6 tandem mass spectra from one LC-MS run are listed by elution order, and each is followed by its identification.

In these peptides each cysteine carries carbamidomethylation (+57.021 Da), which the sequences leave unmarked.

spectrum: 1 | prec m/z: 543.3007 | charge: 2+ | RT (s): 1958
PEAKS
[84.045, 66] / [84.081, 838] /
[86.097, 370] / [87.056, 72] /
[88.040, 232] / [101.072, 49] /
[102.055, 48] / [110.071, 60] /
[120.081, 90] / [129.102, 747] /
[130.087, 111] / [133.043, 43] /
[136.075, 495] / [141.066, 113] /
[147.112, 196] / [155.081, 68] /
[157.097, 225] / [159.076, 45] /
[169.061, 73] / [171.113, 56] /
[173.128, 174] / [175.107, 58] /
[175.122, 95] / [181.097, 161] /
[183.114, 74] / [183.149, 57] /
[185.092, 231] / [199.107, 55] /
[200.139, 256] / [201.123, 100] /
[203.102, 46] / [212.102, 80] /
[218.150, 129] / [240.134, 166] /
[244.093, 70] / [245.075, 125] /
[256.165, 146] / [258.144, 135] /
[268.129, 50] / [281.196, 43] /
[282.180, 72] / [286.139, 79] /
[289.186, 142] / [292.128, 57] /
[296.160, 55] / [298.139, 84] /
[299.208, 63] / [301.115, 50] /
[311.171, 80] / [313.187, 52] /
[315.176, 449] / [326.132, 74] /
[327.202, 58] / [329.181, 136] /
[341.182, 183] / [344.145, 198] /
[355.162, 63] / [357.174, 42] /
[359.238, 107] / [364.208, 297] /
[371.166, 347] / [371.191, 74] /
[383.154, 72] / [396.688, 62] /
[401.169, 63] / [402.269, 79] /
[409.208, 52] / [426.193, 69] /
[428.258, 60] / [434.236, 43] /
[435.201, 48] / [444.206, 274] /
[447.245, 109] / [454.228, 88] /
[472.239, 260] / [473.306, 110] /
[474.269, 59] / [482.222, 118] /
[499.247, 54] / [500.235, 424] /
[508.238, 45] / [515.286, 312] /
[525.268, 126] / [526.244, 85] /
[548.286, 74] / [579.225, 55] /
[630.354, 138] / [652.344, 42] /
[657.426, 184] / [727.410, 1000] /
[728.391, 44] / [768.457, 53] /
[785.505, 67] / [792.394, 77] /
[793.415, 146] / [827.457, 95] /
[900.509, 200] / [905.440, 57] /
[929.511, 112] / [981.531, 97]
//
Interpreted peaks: y1+ +R = 175.122, y3+ +AI = 359.238, y4+ +D = 474.269, y6+ +GV = 630.354, y7+ +P = 727.410, y7++ = 364.208, y9+ +TT = 929.511, b2+ +GV = 157.097, b3+ +T = 258.144, b3-H2O+ = 240.134, b4-H2O+ = 341.182, a2+ = 129.102, VDA internal = 286.139, TTPG internal = 357.174, immonium L/I = 86.097, immonium D = 88.040
Peptide: GVTTPGVDAIR, 99%
Intensity explained: 28%
Protein's organism: Sordaria macrospora

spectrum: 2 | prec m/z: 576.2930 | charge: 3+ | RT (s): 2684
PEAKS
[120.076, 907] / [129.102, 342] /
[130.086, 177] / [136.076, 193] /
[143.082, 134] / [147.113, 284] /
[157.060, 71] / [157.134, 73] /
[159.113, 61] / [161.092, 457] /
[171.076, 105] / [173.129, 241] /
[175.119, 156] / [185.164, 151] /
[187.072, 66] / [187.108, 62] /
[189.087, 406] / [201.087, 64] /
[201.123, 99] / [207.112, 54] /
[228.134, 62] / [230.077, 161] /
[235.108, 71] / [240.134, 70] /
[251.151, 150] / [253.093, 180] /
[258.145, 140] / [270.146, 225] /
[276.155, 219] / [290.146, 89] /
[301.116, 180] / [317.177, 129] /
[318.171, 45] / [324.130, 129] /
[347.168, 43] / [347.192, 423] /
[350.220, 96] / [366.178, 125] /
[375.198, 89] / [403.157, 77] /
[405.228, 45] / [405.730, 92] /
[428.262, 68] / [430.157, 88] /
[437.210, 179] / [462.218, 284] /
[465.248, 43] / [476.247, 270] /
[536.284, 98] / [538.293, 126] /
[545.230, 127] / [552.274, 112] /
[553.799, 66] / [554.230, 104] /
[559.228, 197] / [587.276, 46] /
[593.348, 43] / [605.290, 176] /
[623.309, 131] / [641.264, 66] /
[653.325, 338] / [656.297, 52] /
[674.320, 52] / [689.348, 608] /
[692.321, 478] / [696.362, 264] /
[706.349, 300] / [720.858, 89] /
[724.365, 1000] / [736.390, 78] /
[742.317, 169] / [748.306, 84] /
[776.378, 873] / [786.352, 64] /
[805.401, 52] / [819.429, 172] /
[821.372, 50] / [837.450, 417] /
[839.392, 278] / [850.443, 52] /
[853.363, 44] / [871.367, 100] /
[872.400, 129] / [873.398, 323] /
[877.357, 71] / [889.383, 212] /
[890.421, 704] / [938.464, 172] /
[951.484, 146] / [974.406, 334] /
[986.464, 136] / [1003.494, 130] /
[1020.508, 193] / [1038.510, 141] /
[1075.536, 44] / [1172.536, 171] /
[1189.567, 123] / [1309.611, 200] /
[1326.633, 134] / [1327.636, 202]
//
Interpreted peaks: y1+ +K = 147.113, y2+ +E = 276.155, y3+ +A = 347.192, y4+ +N(+0.98) = 462.218, y6+ +IN = 689.348, y7+ +S = 776.378, y8+ +N = 890.421, y9+ +L = 1003.494, y11+ +DA = 1189.567, y12+ +H = 1326.633, b2+ +TS = 189.087, b5+ +VLH = 538.293, b6+ +D = 653.325, b7+ +A = 724.365, b8+ +L = 837.450, b9+ +N = 951.484, b9++ = 476.247, b10+ +S = 1038.510, y1-H2O+ = 129.102, y1-NH3+ = 130.086, y2-H2O+ = 258.145, y5-NH3+ = 559.228, y8-H2O+ = 872.400, y8-NH3+ = 873.398, y9-NH3+ = 986.464, y11-NH3+ = 1172.536, y12-NH3+ = 1309.611, b2-H2O+ = 171.076, b3-H2O+ = 270.146, b7-H2O+ = 706.349, b8-H2O+ = 819.429, b10-H2O+ = 1020.508, a2+ = 161.092, a7+ = 696.362, SV-CO internal = 159.113, SI-CO internal = 173.129, DA internal = 187.072, SV internal = 187.108, AE internal = 201.087, SI internal = 201.123, LN internal = 228.134, NN(+0.98) internal = 230.077, LH internal = 251.151, HD internal = 253.093, NN(+0.98)A internal = 301.116, HDA internal = 324.130, VLH internal = 350.220, LHD internal = 366.178, NN(+0.98)AE internal = 430.157, VLHD internal = 465.248, y12+ 13C = 1327.636
Peptide: TSVLHDALNSINN(+0.98)AEK, 98%
Intensity explained: 66%
Protein's organism: Sordaria macrospora

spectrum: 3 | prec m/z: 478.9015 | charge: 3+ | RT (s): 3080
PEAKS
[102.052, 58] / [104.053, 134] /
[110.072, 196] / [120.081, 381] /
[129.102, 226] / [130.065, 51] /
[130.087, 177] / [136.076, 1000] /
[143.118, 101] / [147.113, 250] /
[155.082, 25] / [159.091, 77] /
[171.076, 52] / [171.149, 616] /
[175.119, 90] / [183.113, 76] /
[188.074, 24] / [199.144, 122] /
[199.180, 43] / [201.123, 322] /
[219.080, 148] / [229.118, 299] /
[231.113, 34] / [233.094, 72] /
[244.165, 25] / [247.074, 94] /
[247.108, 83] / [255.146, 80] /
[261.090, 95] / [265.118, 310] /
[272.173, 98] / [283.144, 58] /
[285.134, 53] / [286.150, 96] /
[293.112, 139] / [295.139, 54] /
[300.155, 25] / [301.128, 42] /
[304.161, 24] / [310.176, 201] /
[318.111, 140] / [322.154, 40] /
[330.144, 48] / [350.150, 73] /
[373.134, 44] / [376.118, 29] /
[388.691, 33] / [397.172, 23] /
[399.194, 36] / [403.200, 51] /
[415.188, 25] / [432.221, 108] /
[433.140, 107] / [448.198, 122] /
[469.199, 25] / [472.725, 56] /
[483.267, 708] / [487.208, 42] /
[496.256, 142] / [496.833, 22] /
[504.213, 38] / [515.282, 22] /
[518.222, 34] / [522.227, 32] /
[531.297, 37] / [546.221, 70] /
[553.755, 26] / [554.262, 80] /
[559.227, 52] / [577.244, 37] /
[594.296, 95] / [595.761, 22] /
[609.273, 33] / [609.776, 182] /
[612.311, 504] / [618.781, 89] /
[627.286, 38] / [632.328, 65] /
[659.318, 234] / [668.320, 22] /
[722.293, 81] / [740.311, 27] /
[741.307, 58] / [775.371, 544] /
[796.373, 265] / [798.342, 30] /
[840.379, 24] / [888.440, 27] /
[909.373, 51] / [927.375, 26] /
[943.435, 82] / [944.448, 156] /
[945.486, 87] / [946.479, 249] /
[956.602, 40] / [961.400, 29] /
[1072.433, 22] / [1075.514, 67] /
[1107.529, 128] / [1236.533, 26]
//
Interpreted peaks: y1+ +K = 147.113, y2+ +Y = 310.176, y3+ +W = 496.256, y4+ +Y = 659.318, y5+ +H = 796.373, y6+ +F = 943.435, y7++ +Y = 553.755, b2+ +VV = 199.144, b6+ = 775.371, y1-H2O+ = 129.102, y1-NH3+ = 130.087, y8-H2O++ = 609.273, y8-NH3++ = 609.776, a2+ = 171.149, YFH internal = 448.198, HYW internal = 487.208, EYFH internal = 577.244, immonium H = 110.072, immonium F = 120.081, immonium Y = 136.076, immonium W = 159.091, y7++ 13C = 554.262
Peptide: VVEYFHYWYK selected as M+1, 99%
Intensity explained: 43%
Protein's organism: Sordaria macrospora

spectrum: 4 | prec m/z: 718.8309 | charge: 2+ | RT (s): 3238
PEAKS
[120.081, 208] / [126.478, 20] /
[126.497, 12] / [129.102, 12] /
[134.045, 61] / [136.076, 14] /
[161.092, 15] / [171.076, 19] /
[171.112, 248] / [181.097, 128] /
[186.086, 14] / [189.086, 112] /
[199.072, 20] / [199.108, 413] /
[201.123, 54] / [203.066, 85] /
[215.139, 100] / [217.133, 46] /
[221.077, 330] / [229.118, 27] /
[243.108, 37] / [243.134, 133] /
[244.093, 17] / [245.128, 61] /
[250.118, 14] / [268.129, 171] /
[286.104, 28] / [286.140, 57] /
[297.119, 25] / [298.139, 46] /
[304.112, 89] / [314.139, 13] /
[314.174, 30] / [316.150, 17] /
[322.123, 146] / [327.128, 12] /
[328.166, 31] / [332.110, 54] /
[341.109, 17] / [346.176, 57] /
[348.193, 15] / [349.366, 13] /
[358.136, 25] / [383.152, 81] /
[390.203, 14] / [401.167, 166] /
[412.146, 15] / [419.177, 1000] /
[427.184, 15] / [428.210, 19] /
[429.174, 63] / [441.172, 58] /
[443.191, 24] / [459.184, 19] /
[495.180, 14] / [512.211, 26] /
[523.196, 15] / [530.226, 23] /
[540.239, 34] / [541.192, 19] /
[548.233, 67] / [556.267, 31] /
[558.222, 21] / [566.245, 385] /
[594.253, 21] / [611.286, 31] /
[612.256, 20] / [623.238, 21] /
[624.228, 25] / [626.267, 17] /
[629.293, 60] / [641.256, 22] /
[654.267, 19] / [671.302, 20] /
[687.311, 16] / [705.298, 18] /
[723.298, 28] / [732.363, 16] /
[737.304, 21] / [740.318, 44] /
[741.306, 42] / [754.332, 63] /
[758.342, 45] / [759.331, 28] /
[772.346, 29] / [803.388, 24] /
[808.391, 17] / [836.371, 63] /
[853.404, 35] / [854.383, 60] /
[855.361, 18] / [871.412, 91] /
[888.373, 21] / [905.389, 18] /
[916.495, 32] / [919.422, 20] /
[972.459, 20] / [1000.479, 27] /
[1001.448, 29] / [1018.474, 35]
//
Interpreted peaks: y1+ +D = 134.045, y2+ +S = 221.077, y3+ +T = 322.123, y4+ +P = 419.177, y5+ +F = 566.245, b2+ +IE = 243.134, b3+ +A = 314.174, b4+ +N = 428.210, b5+ +Q = 556.267, b6+ +D = 671.302, b7+ +T = 772.346, b8+ +V = 871.412, b9+ +F = 1018.474, y2-H2O+ = 203.066, y3-H2O+ = 304.112, y4-H2O+ = 401.167, y5-H2O+ = 548.233, b6-NH3+ = 654.267, b7-H2O+ = 754.332, b8-H2O+ = 853.404, b8-NH3+ = 854.383, b9-H2O+ = 1000.479, b9-NH3+ = 1001.448, a2+ = 215.139, TS-CO internal = 161.092, TS-H2O internal = 171.076, PT-CO internal = 171.112, PT-H2O internal = 181.097, AN internal = 186.086, TS internal = 189.086, PT internal = 199.108, TV internal = 201.123, FP-CO internal = 217.133, NQ internal = 243.108, QD internal = 244.093, FP internal = 245.128, PTS-H2O internal = 268.129, PTS internal = 286.140, DTV-H2O internal = 298.139, DTV internal = 316.150, FPT-H2O internal = 328.166, FPT internal = 346.176, TVF internal = 348.193, NQD internal = 358.136, ANQD internal = 429.174, EANQ internal = 443.191, NQDT internal = 459.184, immonium F = 120.081
Peptide: IEANQDTVFPTSD, 99%
Intensity explained: 79%
Protein's organism: Sordaria macrospora

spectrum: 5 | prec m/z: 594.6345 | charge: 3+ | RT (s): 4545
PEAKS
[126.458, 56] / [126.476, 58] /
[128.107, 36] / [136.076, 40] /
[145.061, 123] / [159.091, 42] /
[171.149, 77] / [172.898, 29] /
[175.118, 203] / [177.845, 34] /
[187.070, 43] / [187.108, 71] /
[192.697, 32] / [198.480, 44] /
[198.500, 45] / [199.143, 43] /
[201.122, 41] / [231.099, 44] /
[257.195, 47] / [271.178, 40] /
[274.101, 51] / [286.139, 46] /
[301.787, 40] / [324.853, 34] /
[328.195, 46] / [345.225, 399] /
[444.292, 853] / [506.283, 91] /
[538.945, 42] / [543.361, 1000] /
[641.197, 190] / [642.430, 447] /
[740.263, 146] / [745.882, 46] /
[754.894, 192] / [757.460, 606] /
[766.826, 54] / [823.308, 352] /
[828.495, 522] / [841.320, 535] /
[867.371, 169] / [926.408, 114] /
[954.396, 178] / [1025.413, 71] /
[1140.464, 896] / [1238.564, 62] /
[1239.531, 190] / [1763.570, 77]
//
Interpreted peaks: y1+ +R = 175.118, y3+ +GI = 345.225, y4+ +V = 444.292, y5+ +V = 543.361, y6+ +V = 642.430, y7+ +D = 757.460, y8+ +A = 828.495, y14++ = 754.894, b2+ +SG = 145.061, b3+ +E = 274.101, b6+ +TE(+21.98)D = 641.197, b7+ +V = 740.263, b8+ +T = 841.320, b9+ +I = 954.396, b11+ +AD = 1140.464, b12+ +V = 1239.531, y2-NH3+ = 271.178, y3-NH3+ = 328.195, y14-H2O++ = 745.882, b8-H2O+ = 823.308, a9+ = 926.408, VV-CO internal = 171.149, GE internal = 187.070, VV internal = 199.143, VT internal = 201.122, ET internal = 231.099, ADV internal = 286.139
Peptide: SGETEDVTIADVVVGIR with a sodium ion in place of a proton (+21.982 Da); the site is not settled, 90%
Protein's organism: Sordaria macrospora

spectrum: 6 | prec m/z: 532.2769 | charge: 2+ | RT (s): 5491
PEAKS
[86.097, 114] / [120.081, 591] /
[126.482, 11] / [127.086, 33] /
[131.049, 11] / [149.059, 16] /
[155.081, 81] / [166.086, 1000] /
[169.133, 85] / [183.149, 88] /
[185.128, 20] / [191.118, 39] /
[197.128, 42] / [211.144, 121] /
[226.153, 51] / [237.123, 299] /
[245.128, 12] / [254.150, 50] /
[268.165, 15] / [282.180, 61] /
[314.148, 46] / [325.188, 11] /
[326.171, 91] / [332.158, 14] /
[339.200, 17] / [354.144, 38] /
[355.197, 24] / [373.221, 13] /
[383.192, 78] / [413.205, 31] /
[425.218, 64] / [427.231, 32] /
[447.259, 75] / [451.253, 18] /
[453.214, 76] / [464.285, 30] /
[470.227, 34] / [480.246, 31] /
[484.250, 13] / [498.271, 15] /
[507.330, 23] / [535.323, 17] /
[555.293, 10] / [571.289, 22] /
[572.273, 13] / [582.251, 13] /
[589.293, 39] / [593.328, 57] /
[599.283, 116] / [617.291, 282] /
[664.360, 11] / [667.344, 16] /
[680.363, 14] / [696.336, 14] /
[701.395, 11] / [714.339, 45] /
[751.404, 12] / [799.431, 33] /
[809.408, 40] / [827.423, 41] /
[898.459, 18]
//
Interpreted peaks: y1+ +F = 166.086, y2+ +A = 237.123, y4+ +PL = 447.259, b2+ +GP = 155.081, b3+ +V = 254.150, b4+ +E = 383.192, b5+ +S = 470.227, b6+ +F = 617.291, b7+ +P = 714.339, b8+ +L = 827.423, b9+ +A = 898.459, b6-H2O+ = 599.283, b7-H2O+ = 696.336, b8-H2O+ = 809.408, a2+ = 127.086, a3+ = 226.153, a4+ = 355.197, a6+ = 589.293, a8+ = 799.431, PV-CO internal = 169.133, PL-CO internal = 183.149, LA internal = 185.128, PV internal = 197.128, PL internal = 211.144, FP internal = 245.128, PLA internal = 282.180, SFP-H2O internal = 314.148, PVE internal = 326.171, SFP internal = 332.158, PVES internal = 413.205, immonium L/I = 86.097, immonium F = 120.081
Peptide: GPVESFPLAF, 99%
Intensity explained: 85%
Protein's organism: Sordaria macrospora

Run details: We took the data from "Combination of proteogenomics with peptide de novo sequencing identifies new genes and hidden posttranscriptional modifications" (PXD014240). The biological source of the sample is Sordaria macrospora. Sample details: strain: R19027 (wild type); genotype: wild type; genome: PRJNA391581; material: mycelium; time: 7 days; medium: BMM liquid medium; method: trypsin digestion, pH 8. Protease: trypsin.